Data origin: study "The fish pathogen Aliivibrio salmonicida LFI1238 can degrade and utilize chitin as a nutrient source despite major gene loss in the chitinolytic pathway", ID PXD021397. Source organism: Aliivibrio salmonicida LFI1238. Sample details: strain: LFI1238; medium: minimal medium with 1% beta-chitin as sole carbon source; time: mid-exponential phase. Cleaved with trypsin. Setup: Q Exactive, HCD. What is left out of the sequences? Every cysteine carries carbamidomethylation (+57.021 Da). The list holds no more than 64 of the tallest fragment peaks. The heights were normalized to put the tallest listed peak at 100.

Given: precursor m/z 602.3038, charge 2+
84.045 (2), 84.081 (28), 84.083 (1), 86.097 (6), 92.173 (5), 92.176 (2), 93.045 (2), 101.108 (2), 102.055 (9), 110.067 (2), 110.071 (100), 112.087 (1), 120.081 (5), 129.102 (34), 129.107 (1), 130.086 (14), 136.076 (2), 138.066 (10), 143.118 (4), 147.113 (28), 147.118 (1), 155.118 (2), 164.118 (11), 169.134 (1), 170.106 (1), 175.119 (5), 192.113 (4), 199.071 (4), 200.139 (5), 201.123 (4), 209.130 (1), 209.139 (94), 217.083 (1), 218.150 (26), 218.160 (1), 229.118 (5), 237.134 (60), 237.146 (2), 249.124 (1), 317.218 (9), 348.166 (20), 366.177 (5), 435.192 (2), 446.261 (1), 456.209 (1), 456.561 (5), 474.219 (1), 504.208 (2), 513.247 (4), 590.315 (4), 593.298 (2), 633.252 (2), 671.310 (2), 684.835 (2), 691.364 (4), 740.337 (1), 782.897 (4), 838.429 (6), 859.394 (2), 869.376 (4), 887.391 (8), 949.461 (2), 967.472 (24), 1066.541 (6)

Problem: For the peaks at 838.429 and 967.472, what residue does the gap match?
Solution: Gap 129.043: glutamate (E), residue mass 129.043.

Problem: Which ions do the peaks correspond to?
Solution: 147.11 -> y1, 218.15 -> y2, 317.22 -> y3, 446.26 -> y4, 590.32 -> y6, 691.36 -> y7, 838.43 -> y8, 967.47 -> y9, 1066.54 -> y10, 237.13 -> b2, 366.18 -> b3, 513.25 -> b4, 671.31 -> b6, 887.39 -> b8, 129.10 -> y1-18, 130.09 -> y1-17, 200.14 -> y2-18, 201.12 -> y2-17, 949.46 -> y9-18, 348.17 -> b3-18, 740.34 -> b7-18, 869.38 -> b8-18, 435.19 -> b8-18^2+, 209.14 -> a2, 859.39 -> a8, 593.30 -> p-18^2+, 199.07 -> SE-18 internal, 217.08 -> SE internal, 229.12 -> VE internal, 249.12 -> FT internal, 84.05 -> E-18 immonium, 84.08 -> K-17 immonium, 101.11 -> K immonium, 102.06 -> E immonium, 110.07 -> H immonium, 120.08 -> F immonium

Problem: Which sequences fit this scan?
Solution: HVEFTGSEVAK, probability 0.99

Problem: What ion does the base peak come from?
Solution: Assignment for m/z 110.071: H immonium, i.e. the immonium ion of histidine.

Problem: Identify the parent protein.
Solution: Glutamate synthase [NADPH] large chain (gltB, B6EKZ4), residues 1462 to 1472.

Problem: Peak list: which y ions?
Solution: y1, y2, y3, y4, y6, y7, y8, y9 and y10.